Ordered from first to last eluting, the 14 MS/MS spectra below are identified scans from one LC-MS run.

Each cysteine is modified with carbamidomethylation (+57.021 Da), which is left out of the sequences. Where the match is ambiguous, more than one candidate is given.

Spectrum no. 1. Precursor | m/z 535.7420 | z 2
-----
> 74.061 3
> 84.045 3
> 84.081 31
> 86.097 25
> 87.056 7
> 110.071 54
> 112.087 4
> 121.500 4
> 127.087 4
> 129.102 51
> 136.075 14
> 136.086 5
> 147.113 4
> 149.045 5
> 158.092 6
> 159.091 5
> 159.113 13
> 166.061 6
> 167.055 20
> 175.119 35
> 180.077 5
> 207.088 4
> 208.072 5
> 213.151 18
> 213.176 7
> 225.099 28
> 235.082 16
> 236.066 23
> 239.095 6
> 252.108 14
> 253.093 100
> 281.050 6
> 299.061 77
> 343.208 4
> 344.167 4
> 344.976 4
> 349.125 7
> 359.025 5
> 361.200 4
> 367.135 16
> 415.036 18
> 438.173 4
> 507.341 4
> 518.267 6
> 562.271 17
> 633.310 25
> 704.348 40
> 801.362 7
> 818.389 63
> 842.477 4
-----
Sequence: DHNAASNWR
Chance of being right: 99%
Lower-ranked matches: nothing close
Molecular formula: C44H63N17O15
Precursor error: +0.5 ppm
Matched peaks: N immonium at 87.056 | H immonium at 110.071 | R-NH3 immonium at 112.087 | y1-NH3 at 158.092 | W immonium at 159.091 | y1 at 175.119 | a2 at 225.099 | b2-H2O at 235.082 | HN internal at 252.108 | b2 at 253.093 | b3-H2O at 349.125 | y2 at 361.200 | b3 at 367.135 | b4 at 438.173 | y4 at 562.271 | y5 at 633.310 | y6 at 704.348 | y7-NH3 at 801.362 | y7 at 818.389

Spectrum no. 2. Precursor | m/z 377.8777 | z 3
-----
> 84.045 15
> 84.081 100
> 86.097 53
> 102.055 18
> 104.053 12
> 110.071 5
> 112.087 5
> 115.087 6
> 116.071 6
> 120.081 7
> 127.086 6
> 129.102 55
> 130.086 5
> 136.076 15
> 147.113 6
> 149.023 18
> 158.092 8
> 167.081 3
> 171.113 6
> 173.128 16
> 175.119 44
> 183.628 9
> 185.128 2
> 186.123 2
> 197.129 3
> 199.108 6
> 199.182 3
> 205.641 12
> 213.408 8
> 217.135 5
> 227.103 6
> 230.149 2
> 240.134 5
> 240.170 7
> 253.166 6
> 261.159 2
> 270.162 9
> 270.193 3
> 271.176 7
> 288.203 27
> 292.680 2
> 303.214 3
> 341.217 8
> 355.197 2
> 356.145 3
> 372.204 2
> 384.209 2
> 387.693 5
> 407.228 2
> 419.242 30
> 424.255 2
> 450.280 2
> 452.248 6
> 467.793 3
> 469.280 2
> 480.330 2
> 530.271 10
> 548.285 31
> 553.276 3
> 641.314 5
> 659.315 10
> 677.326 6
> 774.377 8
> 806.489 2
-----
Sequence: KKTPEEMLR
Chance of being right: 99%
Lower-ranked matches: nothing close
Molecular formula: C48H86N14O15S
Precursor error: -0.4 ppm
Matched peaks: E-H2O immonium at 84.045 | K-NH3 immonium at 84.081 | L/I immonium at 86.097 | E immonium at 102.055 | M immonium at 104.053 | R-NH3 immonium at 112.087 | b2++ at 129.102 | y1-NH3 at 158.092 | b3-NH3++ at 171.113 | y1 at 175.119 | TP internal at 199.108 | PE internal at 227.103 | KT internal at 230.149 | b2-NH3 at 240.170 | y2-H2O at 270.193 | y2-NH3 at 271.176 | y2 at 288.203 | b3-NH3 at 341.217 | PEE internal at 356.145 | p-NH3+++ at 372.204 | y6++ at 387.693 | y3 at 419.242 | y4-H2O at 530.271 | y4 at 548.285 | y5-H2O at 659.315 | y5 at 677.326 | y6 at 774.377

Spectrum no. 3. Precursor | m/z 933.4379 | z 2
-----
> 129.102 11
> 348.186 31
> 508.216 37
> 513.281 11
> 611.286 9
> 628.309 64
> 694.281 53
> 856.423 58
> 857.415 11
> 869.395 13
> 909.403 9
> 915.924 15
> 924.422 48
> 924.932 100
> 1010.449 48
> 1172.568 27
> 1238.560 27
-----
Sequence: QRLDDLDTSKGECSGGK
Chance of being right: 99%
Lower-ranked matches: nothing close
Molecular formula: C73H124N24O31S
Precursor error: +1.5 ppm
Matched peaks: y1-H2O at 129.102 | y4 at 348.186 | y5 at 508.216 | b4 at 513.281 | b5-NH3 at 611.286 | b5 at 628.309 | y7 at 694.281 | b7 at 856.423 | y16++ at 869.395 | y9 at 909.403 | p-H2O++ at 924.422 | p-NH3++ at 924.932 | y10 at 1010.449 | b10 at 1172.568 | y12 at 1238.560

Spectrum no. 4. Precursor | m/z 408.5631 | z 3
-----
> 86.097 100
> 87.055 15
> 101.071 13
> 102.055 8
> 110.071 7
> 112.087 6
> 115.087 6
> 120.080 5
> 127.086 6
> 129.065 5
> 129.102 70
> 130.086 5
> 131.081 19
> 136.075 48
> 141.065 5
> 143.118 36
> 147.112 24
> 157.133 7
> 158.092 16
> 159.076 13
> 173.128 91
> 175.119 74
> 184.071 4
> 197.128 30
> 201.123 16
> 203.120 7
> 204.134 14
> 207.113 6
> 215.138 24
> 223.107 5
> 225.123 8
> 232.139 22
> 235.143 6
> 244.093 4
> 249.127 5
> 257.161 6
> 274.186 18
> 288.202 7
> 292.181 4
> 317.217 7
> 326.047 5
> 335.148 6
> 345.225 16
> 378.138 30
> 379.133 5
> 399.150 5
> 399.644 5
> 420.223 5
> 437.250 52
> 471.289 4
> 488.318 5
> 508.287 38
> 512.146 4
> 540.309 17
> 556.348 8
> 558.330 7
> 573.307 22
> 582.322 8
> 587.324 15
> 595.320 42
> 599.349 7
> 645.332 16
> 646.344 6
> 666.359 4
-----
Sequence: KLTGGTASAYVR
Chance of being right: 99%
Lower-ranked matches: nothing close
Molecular formula: C53H90N16O17
Precursor error: +0.4 ppm
Matched peaks: L/I immonium at 86.097 | R-NH3 immonium at 112.087 | Y immonium at 136.075 | y1-NH3 at 158.092 | y1 at 175.119 | y2-NH3 at 257.161 | y2 at 274.186 | y3-NH3 at 420.223 | y3 at 437.250 | y4 at 508.287 | b6-H2O at 540.309 | b6 at 558.330 | y5 at 595.320 | y6 at 666.359

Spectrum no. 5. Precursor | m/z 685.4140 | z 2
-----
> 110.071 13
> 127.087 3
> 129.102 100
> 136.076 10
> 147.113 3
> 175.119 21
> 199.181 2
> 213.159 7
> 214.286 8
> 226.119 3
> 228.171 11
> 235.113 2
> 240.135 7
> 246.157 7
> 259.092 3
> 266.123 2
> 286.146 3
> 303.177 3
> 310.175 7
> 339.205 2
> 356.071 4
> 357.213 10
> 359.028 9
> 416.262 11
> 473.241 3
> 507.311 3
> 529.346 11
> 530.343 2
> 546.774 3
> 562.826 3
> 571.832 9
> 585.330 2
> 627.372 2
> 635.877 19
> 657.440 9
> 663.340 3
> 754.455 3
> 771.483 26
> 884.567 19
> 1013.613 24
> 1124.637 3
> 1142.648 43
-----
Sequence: VKEEINKIIQR
Chance of being right: 99%
Lower-ranked matches: nothing close
Molecular formula: C60H108N18O18
Precursor error: +3.3 ppm
Matched peaks: y1 at 175.119 | b2 at 228.171 | EE internal at 259.092 | y2 at 303.177 | b3-H2O at 339.205 | b3 at 357.213 | y3 at 416.262 | y8++ at 507.311 | y4 at 529.346 | y9-H2O++ at 562.826 | y9++ at 571.832 | y10++ at 635.877 | y5 at 657.440 | y6-NH3 at 754.455 | y6 at 771.483 | y7 at 884.567 | y8 at 1013.613 | y9-H2O at 1124.637 | y9 at 1142.648

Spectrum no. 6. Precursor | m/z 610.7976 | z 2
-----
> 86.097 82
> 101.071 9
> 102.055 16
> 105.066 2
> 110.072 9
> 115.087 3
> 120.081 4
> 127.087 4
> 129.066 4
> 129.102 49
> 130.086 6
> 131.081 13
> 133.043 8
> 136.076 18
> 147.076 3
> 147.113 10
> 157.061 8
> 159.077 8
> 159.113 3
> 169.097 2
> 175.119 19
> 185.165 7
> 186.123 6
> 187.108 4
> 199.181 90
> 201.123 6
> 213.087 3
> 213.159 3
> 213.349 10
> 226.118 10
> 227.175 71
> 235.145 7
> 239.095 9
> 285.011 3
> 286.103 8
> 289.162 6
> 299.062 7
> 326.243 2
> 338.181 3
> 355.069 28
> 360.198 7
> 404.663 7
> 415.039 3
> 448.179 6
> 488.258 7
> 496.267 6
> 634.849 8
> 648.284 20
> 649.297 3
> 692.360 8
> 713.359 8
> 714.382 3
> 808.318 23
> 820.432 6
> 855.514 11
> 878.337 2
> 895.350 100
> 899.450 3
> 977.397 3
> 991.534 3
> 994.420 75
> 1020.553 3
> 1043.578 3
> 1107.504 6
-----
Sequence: LLVSCCQANR
Chance of being right: 99%
Lower-ranked matches: nothing close
Molecular formula: C48H85N17O16S2
Precursor error: +0.4 ppm
Matched peaks: L/I immonium at 86.097 | Q immonium at 101.071 | C(cam) immonium at 133.043 | VS-CO internal at 159.113 | VS-H2O internal at 169.097 | y1 at 175.119 | LV-CO internal at 185.165 | VS internal at 187.108 | a2 at 199.181 | LV internal at 213.159 | b2 at 227.175 | y2 at 289.162 | b3 at 326.243 | y3 at 360.198 | y6++ at 404.663 | y7++ at 448.179 | y4 at 488.258 | y5 at 648.284 | y6 at 808.318 | y7 at 895.350 | y8-NH3 at 977.397 | y8 at 994.420 | y9 at 1107.504

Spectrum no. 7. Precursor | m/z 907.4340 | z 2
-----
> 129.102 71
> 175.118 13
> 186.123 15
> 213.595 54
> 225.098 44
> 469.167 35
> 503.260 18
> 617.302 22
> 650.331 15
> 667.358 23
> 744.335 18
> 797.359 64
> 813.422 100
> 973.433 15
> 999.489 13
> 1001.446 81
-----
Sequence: HSDEFKAWPVNGNGKQ
Chance of being right: 90%
Lower-ranked matches: nothing close
Molecular formula: C80H116N24O25
Precursor error: -0.5 ppm
Matched peaks: GK internal at 186.123 | b2 at 225.098 | b4 at 469.167 | y5 at 503.260 | y6 at 617.302 | b6 at 744.335 | b7-H2O at 797.359 | y8 at 813.422 | y9 at 999.489 | b8 at 1001.446

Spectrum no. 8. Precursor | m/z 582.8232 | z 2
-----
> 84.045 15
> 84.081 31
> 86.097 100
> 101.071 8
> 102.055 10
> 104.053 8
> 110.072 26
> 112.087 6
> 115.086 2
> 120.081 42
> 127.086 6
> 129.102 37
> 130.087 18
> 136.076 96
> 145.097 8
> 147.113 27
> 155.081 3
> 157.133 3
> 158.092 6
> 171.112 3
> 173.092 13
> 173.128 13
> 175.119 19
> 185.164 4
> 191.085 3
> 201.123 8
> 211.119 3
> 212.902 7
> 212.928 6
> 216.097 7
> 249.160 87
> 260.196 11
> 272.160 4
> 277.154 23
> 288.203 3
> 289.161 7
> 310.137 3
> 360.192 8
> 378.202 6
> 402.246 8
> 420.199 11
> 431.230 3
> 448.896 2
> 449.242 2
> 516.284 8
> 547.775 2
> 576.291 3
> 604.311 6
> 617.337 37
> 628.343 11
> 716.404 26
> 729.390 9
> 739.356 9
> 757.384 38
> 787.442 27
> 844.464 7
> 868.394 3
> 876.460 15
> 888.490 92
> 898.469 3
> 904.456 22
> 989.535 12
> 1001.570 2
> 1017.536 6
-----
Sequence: YITAVTNIGGR
Chance of being right: 99%
Lower-ranked matches: nothing close
Molecular formula: C51H85N15O16
Precursor error: +1.7 ppm
Matched peaks: L/I immonium at 86.097 | R-NH3 immonium at 112.087 | Y immonium at 136.076 | TA-CO internal at 145.097 | TA-H2O internal at 155.081 | y1-NH3 at 158.092 | AV internal at 171.112 | TA internal at 173.092 | VT-CO internal at 173.128 | y1 at 175.119 | VT internal at 201.123 | TN internal at 216.097 | a2 at 249.160 | TAV internal at 272.160 | b2 at 277.154 | y3 at 289.161 | b3-H2O at 360.192 | b3 at 378.202 | y4 at 402.246 | b4-H2O at 431.230 | b4 at 449.242 | y5 at 516.284 | y6 at 617.337 | y7 at 716.404 | y8 at 787.442 | y9 at 888.490 | y10 at 1001.570

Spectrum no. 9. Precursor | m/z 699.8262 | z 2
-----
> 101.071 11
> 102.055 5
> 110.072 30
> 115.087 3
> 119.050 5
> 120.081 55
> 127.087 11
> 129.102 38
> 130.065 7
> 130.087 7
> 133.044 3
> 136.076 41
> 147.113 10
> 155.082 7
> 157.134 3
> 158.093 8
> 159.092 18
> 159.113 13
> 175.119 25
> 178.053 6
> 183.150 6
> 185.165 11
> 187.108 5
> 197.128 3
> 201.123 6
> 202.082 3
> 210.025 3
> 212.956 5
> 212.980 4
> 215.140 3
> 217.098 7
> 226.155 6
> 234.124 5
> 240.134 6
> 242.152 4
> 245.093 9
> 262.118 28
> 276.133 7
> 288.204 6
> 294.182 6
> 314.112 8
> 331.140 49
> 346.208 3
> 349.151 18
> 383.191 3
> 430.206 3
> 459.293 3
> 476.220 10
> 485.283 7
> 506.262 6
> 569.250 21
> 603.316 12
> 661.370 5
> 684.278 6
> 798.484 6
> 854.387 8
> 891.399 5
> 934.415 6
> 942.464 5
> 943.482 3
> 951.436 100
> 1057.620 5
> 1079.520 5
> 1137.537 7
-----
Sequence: FNSVPGIDCSFR
Chance of being right: 99%
Lower-ranked matches: nothing close
Molecular formula: C61H91N17O19S
Precursor error: -1.4 ppm
Matched peaks: F immonium at 120.081 | PG-CO internal at 127.087 | C(cam) immonium at 133.044 | PG internal at 155.082 | y1-NH3 at 158.093 | SV-CO internal at 159.113 | y1 at 175.119 | SV internal at 187.108 | VP internal at 197.128 | NS internal at 202.082 | a2 at 234.124 | b2-NH3 at 245.093 | b2 at 262.118 | b3-H2O at 331.140 | b3 at 349.151 | PGID internal at 383.191 | b4-H2O at 430.206 | y8++ at 476.220 | y4 at 569.250 | y5 at 684.278 | y7 at 854.387 | y8-NH3 at 934.415 | y8 at 951.436 | y10 at 1137.537

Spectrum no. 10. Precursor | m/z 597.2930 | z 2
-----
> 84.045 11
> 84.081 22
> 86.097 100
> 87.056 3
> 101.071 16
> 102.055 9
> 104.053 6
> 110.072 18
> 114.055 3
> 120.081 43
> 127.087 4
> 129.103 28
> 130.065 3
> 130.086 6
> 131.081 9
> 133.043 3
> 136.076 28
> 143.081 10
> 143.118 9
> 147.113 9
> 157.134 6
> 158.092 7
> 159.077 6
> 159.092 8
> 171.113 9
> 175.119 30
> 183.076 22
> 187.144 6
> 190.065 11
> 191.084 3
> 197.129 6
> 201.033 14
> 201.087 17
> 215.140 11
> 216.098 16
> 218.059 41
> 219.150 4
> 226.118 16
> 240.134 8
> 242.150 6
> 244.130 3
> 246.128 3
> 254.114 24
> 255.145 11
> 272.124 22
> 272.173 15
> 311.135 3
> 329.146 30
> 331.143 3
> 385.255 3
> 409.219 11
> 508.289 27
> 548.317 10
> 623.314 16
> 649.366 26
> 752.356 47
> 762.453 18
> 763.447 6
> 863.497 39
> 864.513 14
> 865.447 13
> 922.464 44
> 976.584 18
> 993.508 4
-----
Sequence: (+42.01)-ASAGIEDVYAR
Chance of being right: 99%
Lower-ranked matches: nothing close
Molecular formula: C51H80N14O19
Precursor error: -0.8 ppm
Matched peaks: E-H2O immonium at 84.045 | L/I immonium at 86.097 | E immonium at 102.055 | b1 at 114.055 | SA-CO internal at 131.081 | Y immonium at 136.076 | GI-CO internal at 143.118 | y1-NH3 at 158.092 | SA internal at 159.077 | GI internal at 171.113 | y1 at 175.119 | b2-H2O at 183.076 | b2 at 201.087 | SAG internal at 216.098 | AGI internal at 242.150 | a3 at 244.130 | b3-H2O at 254.114 | b3 at 272.124 | b4-H2O at 311.135 | b4 at 329.146 | y3 at 409.219 | y4 at 508.289 | y5 at 623.314 | y6 at 752.356 | y7 at 865.447 | y8 at 922.464 | y9 at 993.508
Probable co-eluting peptide: GCITLTYLPR (2+, m/z 597.32): b2 at 218.059 | y2 at 272.173 | b3 at 331.143 | y3 at 385.255 | y4 at 548.317 | y5 at 649.366 | y6 at 762.453 | y7 at 863.497 | y8 at 976.584

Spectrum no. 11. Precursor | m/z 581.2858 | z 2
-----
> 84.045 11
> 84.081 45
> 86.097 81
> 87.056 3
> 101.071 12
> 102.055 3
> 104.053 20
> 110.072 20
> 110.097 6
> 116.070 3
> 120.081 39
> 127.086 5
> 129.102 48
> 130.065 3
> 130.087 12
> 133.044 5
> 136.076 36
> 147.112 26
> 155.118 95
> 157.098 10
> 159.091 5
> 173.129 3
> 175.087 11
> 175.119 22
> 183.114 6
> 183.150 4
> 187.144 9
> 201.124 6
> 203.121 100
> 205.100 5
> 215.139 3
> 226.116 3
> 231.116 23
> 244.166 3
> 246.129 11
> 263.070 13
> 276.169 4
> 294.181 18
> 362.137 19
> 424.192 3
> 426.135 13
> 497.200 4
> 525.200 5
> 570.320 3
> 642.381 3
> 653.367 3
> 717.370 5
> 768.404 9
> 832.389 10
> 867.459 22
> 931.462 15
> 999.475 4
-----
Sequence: VMVDM(+15.99)YIFK
Chance of being right: 99%
Lower-ranked matches: nothing close
Molecular formula: C54H84N10O14S2
Precursor error: -3.4 ppm
Matched peaks: K-NH3 immonium at 84.081 | L/I immonium at 86.097 | M immonium at 104.053 | F immonium at 120.081 | y1-H2O at 129.102 | y1-NH3 at 130.087 | Y immonium at 136.076 | y1 at 147.112 | a2 at 203.121 | b2 at 231.116 | DM(+15.99) internal at 263.070 | y2-H2O at 276.169 | y2 at 294.181 | VDM(+15.99) internal at 362.137 | M(+15.99)YI internal at 424.192 | DM(+15.99)Y internal at 426.135 | VDM(+15.99)Y internal at 525.200 | y4 at 570.320 | y5-CH4SO at 653.367 | y5 at 717.370 | y6 at 832.389 | y7-CH4SO at 867.459 | y7 at 931.462

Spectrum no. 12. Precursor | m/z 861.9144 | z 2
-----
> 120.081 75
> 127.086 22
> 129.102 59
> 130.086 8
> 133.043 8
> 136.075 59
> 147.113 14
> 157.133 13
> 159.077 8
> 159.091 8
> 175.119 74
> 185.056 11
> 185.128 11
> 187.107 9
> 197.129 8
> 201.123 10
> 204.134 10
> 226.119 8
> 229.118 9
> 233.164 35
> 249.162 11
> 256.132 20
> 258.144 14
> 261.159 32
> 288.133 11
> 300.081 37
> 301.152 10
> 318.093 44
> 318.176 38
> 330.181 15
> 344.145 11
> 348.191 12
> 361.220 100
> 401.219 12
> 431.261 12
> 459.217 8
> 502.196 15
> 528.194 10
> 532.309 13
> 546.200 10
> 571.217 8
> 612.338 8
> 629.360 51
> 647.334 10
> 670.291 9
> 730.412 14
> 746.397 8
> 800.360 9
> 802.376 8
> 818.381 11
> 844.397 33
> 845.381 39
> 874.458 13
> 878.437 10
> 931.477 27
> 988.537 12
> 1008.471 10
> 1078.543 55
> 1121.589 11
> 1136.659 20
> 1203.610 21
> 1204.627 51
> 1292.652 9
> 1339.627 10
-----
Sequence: DSDLDVFSNTPTINGK
Chance of being right: 99%
Lower-ranked matches: nothing close
Molecular formula: C73H115N19O29
Precursor error: +2.0 ppm
Matched peaks: F immonium at 120.081 | y1-H2O at 129.102 | y1-NH3 at 130.086 | y1 at 147.113 | b2-H2O at 185.056 | y2-NH3 at 187.107 | y2 at 204.134 | b3-H2O at 300.081 | y3-NH3 at 301.152 | b3 at 318.093 | y3 at 318.176 | DLD internal at 344.145 | y4 at 431.261 | b5-H2O at 528.194 | y5 at 532.309 | b5 at 546.200 | y6-NH3 at 612.338 | y6 at 629.360 | y7 at 730.412 | y9 at 931.477 | y10 at 1078.543 | y12 at 1292.652

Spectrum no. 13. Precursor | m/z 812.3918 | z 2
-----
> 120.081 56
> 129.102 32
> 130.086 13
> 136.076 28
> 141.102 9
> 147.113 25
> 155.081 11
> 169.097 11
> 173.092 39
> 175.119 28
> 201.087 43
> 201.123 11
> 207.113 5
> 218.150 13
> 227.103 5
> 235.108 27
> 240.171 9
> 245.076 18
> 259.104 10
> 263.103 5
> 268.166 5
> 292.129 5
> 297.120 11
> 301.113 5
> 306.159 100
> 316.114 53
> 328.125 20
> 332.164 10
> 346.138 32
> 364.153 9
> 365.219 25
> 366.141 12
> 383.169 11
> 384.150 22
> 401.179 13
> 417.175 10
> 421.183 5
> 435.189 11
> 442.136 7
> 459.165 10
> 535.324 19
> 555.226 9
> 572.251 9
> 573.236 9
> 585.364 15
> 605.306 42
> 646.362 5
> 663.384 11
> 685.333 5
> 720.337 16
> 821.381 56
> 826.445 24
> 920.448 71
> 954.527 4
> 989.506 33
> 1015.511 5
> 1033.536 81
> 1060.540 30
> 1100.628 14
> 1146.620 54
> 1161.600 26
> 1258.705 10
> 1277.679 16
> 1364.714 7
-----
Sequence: AEDFTAYYQGLFAK
Chance of being right: 99%
Lower-ranked matches: nothing close
Molecular formula: C77H106N16O23
Precursor error: +4.5 ppm
Matched peaks: F immonium at 120.081 | y1-H2O at 129.102 | y1-NH3 at 130.086 | Y immonium at 136.076 | y1 at 147.113 | a2 at 173.092 | b2 at 201.087 | y2-NH3 at 201.123 | y2 at 218.150 | b3 at 316.114 | DFT-H2O internal at 346.138 | DFT internal at 364.153 | y3 at 365.219 | DFTA internal at 435.189 | y5 at 535.324 | y6-NH3 at 646.362 | y6 at 663.384 | y7 at 826.445 | y8 at 989.506 | y9 at 1060.540 | y10 at 1161.600

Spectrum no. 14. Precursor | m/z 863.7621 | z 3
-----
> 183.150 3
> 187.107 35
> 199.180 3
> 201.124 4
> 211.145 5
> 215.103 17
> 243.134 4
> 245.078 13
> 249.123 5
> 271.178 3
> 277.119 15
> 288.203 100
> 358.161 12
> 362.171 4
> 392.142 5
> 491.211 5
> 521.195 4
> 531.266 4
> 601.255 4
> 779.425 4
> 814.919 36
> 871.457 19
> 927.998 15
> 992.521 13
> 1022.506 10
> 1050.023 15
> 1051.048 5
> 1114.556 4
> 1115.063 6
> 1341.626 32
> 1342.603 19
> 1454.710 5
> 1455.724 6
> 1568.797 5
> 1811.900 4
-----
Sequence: DVFEDELIPLVEECGRVWDLR
Chance of being right: 90%
Lower-ranked matches: nothing close
Molecular formula: C115H177N29O37S
Precursor error: +2.5 ppm
Matched peaks: IP-CO internal at 183.150 | a2 at 187.107 | IP internal at 211.145 | b2 at 215.103 | EL internal at 243.134 | ED internal at 245.078 | FE-CO internal at 249.123 | y2-NH3 at 271.178 | FE internal at 277.119 | y2 at 288.203 | DEL internal at 358.161 | b3 at 362.171 | FED internal at 392.142 | b4 at 491.211 | y8++ at 531.266 | y13++ at 814.919 | y14++ at 871.457 | y15++ at 927.998 | y16++ at 992.521 | y17++ at 1050.023 | y18++ at 1114.556 | y18++ M+1 at 1115.063

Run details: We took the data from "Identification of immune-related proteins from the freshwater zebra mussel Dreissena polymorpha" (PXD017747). Sample from Dreissena polymorpha. Hemolymph centrifuged into hemocytes (Tri-reagent extraction) and plasma (acetone precipitation); short SDS-PAGE migration, single band, trypsin digestion; nanoLC C18 90 min gradient, Q Exactive HF data-dependent Top20, spectral counting. The proteins had been digested by trypsin. MS instrument: Q Exactive HF.